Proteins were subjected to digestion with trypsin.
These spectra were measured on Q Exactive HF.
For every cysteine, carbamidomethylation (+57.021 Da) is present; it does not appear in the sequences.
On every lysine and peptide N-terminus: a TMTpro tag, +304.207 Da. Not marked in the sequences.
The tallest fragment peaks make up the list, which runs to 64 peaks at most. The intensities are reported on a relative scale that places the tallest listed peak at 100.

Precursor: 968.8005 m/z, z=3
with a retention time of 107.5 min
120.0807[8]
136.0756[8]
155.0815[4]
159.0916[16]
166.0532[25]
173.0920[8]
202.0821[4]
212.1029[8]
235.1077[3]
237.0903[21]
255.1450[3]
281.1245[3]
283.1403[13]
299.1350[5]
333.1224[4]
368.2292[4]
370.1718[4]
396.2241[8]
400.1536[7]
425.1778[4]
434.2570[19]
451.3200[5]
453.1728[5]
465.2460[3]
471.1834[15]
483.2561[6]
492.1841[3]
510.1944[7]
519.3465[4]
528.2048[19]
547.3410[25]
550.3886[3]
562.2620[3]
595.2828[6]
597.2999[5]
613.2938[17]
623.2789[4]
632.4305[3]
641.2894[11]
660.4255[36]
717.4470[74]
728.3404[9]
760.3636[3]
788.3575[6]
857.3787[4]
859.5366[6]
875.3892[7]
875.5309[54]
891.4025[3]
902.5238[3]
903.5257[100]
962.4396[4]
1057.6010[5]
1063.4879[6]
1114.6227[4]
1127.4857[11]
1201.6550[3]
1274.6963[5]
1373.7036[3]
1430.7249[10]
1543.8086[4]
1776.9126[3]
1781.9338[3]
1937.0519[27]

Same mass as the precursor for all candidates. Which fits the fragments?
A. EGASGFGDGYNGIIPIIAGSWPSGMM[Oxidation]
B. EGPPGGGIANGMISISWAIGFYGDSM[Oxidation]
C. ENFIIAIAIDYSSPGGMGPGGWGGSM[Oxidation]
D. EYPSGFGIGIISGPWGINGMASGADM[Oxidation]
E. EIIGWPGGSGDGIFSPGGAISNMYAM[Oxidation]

E, that is, EIIGWPGGSGDGIFSPGGAISNMYAM[Oxidation].

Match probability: 0.99
Fragment matches:
166.0532 → y1
237.0903 → y2
400.1536 → y3
1127.4857 → y11
434.2570 → b1
547.3410 → b2
660.4255 → b3
717.4470 → b4
903.5257 → b5
1057.6010 → b7
1114.6227 → b8
1201.6550 → b9
1373.7036 → b11
1430.7249 → b12
1543.8086 → b13
173.0920 → y2-CH4SO
1063.4879 → y11-CH4SO
519.3465 → a2
632.4305 → a3
875.5309 → a5
155.0815 → internal-PG
202.0821 → internal-SN
212.1029 → internal-PGG
235.1077 → internal-FS
283.1403 → internal-PGGA
299.1350 → internal-PGGS
333.1224 → internal-SNM
396.2241 → internal-PGGAI
471.1834 → internal-PGGSGD
483.2561 → internal-PGGAIS
120.0807 → immonium F
136.0756 → immonium Y
159.0916 → immonium W